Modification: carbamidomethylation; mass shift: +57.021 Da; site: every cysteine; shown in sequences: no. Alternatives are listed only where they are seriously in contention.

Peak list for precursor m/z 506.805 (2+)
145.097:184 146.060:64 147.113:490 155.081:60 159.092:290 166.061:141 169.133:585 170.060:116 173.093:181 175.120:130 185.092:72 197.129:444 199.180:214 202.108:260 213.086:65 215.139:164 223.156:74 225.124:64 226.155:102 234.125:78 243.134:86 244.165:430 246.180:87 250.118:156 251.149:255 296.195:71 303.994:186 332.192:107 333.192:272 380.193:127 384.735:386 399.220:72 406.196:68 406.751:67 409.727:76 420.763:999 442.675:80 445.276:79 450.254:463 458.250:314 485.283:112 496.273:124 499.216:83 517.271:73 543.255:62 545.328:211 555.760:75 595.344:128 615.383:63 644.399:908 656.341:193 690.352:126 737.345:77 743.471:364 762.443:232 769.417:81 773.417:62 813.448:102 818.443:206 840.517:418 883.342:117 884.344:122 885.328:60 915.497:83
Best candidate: ATPVVAEVVK
Estimated confidence: almost certain
Elemental formula: C46H81N11O14
Matched intensity: 35%
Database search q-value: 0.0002
Source protein: H/ACA ribonucleoprotein complex subunit DKC1 (DKC1, A7YWH5)
Observed mass: 1011.595 Da
Order not shown by the fragments: A1-T2, A6-V8
Fragment annotation: 145.097: a2, 147.113: y1, 155.081: b2-H2O, 173.093: b2, 246.180: y2, 296.195: int PVV, 420.763: y8²⁺, 496.273: int PVVAE, 545.328: y5, 595.344: int PVVAEV, 644.399: y6, 743.471: y7, 840.517: y8

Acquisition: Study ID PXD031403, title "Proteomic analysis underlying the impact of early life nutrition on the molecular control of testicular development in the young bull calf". The sample was obtained from Bos taurus. Digestion: trypsin. For these measurements the instrument was Q Exactive and fragmentation was done by HCD.